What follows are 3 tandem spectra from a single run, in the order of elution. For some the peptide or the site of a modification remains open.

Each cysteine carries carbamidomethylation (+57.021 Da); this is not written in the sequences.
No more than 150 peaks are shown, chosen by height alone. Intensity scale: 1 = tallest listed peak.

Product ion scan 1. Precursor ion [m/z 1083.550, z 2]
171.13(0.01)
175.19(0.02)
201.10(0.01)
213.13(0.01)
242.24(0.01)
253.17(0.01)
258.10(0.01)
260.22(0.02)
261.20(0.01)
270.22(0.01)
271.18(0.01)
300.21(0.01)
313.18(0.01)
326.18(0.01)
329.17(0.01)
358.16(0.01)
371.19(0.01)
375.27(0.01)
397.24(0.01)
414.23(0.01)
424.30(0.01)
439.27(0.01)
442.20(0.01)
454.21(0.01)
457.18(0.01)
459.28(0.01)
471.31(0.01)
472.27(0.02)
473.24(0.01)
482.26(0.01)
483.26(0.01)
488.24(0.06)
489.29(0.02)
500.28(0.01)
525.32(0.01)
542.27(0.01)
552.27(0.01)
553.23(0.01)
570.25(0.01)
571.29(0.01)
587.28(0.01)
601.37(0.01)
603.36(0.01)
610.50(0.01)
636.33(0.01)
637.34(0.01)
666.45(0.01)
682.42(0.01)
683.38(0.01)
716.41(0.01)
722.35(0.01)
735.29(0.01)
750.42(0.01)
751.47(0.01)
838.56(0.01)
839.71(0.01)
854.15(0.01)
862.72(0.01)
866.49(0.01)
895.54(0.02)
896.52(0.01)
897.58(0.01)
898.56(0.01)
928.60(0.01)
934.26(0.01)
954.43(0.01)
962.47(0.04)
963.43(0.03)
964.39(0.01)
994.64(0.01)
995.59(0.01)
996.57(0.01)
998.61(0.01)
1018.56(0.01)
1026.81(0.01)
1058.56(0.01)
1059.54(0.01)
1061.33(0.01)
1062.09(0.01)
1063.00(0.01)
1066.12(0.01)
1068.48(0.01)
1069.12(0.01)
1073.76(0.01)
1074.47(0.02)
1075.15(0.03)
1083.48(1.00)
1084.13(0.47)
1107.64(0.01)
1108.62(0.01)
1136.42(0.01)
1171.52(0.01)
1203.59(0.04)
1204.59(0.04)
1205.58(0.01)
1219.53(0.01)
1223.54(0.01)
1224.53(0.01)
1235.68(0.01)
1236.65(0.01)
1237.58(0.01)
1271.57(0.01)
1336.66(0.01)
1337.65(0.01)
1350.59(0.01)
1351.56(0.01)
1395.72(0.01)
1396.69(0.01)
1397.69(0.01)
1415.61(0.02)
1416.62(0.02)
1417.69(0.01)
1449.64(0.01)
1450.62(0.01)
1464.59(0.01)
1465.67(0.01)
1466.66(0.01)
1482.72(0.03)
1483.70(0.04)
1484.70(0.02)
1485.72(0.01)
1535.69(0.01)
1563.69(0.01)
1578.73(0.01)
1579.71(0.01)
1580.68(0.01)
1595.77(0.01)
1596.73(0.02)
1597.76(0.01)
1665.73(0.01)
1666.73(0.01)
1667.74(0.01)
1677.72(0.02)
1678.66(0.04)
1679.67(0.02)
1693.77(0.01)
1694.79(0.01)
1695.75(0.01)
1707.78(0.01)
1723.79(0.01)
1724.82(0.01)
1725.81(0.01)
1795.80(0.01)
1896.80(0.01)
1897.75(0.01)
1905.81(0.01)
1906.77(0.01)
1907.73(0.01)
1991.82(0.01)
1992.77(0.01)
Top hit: unknown

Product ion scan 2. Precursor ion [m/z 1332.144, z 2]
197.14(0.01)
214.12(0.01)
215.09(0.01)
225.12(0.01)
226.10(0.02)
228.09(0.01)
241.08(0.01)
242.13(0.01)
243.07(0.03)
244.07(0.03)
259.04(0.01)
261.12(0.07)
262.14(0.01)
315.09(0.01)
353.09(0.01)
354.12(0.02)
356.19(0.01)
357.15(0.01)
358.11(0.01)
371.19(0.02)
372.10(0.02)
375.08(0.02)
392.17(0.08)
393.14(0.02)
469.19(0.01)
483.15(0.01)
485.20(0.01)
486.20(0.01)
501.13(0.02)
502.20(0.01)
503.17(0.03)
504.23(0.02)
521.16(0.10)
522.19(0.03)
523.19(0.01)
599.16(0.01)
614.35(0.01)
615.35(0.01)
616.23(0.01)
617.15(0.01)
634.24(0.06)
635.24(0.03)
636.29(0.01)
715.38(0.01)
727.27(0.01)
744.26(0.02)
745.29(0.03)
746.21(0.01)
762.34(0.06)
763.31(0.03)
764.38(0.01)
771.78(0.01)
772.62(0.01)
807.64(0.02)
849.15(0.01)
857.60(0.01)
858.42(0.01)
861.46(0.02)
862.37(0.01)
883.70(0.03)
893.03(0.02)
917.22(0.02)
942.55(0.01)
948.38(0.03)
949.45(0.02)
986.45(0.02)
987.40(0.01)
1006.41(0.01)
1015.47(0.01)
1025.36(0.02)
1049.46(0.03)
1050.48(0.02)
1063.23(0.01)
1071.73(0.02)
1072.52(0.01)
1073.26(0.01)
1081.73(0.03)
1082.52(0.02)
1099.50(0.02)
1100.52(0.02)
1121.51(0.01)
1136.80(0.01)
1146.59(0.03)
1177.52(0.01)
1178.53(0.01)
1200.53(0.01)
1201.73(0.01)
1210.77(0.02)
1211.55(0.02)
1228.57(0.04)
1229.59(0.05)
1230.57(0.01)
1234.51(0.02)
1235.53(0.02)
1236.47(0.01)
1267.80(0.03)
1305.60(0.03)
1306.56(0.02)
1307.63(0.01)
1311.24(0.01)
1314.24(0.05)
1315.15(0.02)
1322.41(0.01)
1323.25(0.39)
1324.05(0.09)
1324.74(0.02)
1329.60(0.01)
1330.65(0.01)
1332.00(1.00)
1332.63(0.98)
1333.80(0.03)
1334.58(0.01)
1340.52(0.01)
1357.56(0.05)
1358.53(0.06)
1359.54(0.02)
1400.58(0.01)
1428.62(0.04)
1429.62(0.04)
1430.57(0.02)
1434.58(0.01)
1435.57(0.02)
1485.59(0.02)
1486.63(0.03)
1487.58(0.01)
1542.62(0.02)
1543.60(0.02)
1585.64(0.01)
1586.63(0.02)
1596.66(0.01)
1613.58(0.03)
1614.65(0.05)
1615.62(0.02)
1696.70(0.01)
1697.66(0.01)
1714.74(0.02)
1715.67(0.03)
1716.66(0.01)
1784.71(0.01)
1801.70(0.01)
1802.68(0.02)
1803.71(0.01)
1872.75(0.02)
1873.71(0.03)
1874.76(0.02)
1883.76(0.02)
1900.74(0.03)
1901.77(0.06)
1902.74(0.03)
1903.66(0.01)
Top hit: unknown

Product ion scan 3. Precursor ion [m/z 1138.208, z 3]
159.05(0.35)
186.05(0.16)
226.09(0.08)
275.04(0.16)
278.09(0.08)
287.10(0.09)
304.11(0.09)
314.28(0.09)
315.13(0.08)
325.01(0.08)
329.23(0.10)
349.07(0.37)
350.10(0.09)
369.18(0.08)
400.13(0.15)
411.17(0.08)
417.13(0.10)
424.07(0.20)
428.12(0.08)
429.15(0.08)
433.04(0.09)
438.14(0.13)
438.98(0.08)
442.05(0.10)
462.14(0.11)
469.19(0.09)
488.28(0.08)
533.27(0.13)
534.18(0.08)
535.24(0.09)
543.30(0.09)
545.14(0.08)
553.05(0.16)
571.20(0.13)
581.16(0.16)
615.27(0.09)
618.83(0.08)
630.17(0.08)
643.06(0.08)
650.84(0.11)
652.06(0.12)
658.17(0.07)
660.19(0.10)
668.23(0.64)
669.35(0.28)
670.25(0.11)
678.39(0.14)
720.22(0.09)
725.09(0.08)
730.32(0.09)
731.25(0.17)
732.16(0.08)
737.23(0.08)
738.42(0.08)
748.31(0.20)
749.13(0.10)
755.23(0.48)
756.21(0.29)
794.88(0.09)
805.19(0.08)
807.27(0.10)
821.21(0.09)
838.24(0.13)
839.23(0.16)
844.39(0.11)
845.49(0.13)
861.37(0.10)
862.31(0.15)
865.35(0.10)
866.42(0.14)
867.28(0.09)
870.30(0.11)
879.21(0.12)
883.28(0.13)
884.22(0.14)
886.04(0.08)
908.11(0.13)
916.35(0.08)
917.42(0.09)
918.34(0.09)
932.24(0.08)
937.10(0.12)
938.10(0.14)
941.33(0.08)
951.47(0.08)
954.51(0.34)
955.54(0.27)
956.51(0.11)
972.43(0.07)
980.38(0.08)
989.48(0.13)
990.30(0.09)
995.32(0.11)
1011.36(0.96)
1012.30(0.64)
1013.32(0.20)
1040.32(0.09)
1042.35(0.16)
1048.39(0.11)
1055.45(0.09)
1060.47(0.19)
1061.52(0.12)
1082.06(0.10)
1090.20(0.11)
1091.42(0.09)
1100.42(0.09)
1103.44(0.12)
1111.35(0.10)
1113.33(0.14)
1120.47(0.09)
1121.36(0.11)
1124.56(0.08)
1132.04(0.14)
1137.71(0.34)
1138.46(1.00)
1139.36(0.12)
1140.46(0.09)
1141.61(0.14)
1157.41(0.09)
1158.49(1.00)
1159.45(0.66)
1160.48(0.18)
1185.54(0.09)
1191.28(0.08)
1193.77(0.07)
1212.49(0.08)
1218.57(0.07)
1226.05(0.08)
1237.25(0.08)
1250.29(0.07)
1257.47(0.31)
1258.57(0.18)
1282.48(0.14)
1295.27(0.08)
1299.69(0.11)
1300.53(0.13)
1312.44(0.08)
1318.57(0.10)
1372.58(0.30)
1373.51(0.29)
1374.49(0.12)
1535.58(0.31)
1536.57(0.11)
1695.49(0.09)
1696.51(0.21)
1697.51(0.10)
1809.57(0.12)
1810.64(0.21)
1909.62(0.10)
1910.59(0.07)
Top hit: ANYLSQALQAGTVWVNCYDVFGAQSPFGGYK selected as M+1
Posterior probability: 0.40
Not ruled out: ANYLSQALQAGTVWVN[+0.9840]CYDVFGAQSPFGGYK (0.40)
Ion assignments for the leading candidate: y4 = 424.07 | y5 +F = 571.20 | y6 +P = 668.23 | y7 +S = 755.23 | y8 +Q = 883.28 | y9 +A = 954.51 | y10 +G = 1011.36 | y11 +F = 1158.49 | y12 +V = 1257.47 | y13 +D = 1372.58 | y14 +Y = 1535.58 | y18 2+ = 1048.39 | y22 2+ = 1212.49 | b2 +AN = 186.05 | b3 +Y = 349.07 | b4 +L = 462.14 | b7 +SQA = 748.31 | b8 +L = 861.37 | b9 +Q = 989.48 | b10 +A = 1060.47 | b12 +GT = 1218.57 | y7-H2O = 737.23 | y8-H2O = 865.35 | b6-NH3 = 660.19 | b7-NH3 = 731.25 | b9-NH3 = 972.43 | b11-NH3 = 1100.42 | b13-NH3 = 1300.53 | prec-H2O 3+ = 1132.04 | imm. W = 159.05 | y6 isotope = 669.35 | b7-NH3 isotope = 732.16 | b7 isotope = 749.13 | y7 isotope = 756.21 | b9 isotope = 990.30 | y10 isotope = 1012.30 | b10 isotope = 1061.52 | y11 isotope = 1159.45 | y12 isotope = 1258.57 | y13 isotope = 1373.51 | y14 isotope = 1536.57

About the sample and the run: The sample comes from Homo sapiens. Sample details: material: skeletal muscle biopsy; clinical group: healthy (no neuromuscular disorder); extract: whole tissue protein lysate, tryptic digest. Protease: trypsin. Measured on Orbitrap Fusion Lumos (HCD). Fragment tolerance: 0.5 m/z.